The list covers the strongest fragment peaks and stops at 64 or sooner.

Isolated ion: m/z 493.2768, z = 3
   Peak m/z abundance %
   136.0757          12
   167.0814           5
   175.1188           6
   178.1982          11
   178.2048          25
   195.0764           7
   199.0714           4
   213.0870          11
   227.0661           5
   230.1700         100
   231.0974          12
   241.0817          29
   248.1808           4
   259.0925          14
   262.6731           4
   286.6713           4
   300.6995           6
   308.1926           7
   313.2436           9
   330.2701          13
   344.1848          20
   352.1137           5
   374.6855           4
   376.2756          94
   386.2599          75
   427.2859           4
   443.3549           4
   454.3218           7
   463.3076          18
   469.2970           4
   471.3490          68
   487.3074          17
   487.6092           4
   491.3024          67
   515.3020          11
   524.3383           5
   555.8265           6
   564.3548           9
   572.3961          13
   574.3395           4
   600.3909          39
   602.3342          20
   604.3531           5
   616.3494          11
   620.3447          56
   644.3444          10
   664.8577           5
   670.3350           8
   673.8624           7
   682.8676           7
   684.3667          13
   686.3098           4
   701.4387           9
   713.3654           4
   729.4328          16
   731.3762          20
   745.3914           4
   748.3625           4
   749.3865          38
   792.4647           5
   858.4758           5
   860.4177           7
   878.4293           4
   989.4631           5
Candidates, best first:
  LK(tmt)EEEEDK(tmt)	99%
Elemental formula: C58[13C]8H110N12[15N]2O23; Precursor error: +0.6 ppm; Explained intensity: 66%; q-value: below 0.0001; Protein: Calreticulin (Calr, P14211); Precursor neutral mass: 1476.809 Da; Order not shown by the fragments: none
What each peak is: 230.1700 = cleaved tag, 231.0974 = internal EE-CO, 241.0817 = internal EE-H2O, 259.0925 = internal EE, 300.6995 = b3++, 376.2756 = y1, 443.3549 = a2, 454.3218 = b2-NH3, 469.2970 = internal K(tmt)E-H2O, 471.3490 = b2, 487.3074 = internal K(tmt)E, 491.3024 = y2, 572.3961 = a3, 600.3909 = b3, 602.3342 = y3-H2O, 616.3494 = internal K(tmt)EE, 620.3447 = y3, 673.8624 = y7-H2O++, 682.8676 = y7++, 701.4387 = a4, 729.4328 = b4, 731.3762 = y4-H2O, 745.3914 = internal K(tmt)EEE, 749.3865 = y4, 858.4758 = b5, 860.4177 = y5-H2O, 878.4293 = y5, 989.4631 = y6-H2O

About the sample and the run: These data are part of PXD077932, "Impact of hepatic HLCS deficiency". The sample was sourced from Mus musculus. The proteins were cleaved with trypsin. Instrument: Orbitrap Fusion Lumos; fragmentation: HCD.